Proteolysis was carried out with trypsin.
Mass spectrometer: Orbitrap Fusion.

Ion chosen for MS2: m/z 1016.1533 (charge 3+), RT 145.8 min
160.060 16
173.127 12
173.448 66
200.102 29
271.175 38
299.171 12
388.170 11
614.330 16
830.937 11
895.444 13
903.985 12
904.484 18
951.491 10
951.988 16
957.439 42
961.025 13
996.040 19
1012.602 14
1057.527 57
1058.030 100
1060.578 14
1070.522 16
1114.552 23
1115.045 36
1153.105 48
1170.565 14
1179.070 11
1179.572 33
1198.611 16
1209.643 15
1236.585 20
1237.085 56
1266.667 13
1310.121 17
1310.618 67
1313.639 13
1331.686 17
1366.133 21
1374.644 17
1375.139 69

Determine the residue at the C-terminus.
R, that is, arginine.

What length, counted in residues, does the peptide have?
It has 27 residues.

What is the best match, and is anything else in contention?
AAGVEFDENPDIQSFIDKLGGNDYYLR
Probability correct: 0.99

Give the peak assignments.
200.102 -> b3+, 271.175 -> y2-NH3+, 299.171 -> b4+, 614.330 -> y4+, 951.491 -> y16++, 951.988 -> y16++ 13C, 957.439 -> y8+, 1057.527 -> y18++, 1058.030 -> y18++ 13C, 1070.522 -> y9+, 1114.552 -> y19++, 1115.045 -> y19++ 13C, 1170.565 -> y20-NH3++, 1179.070 -> y20++, 1198.611 -> y10+, 1236.585 -> y21++, 1237.085 -> y21++ 13C, 1310.121 -> y22++, 1313.639 -> y11+, 1366.133 -> y23-NH3++, 1374.644 -> y23++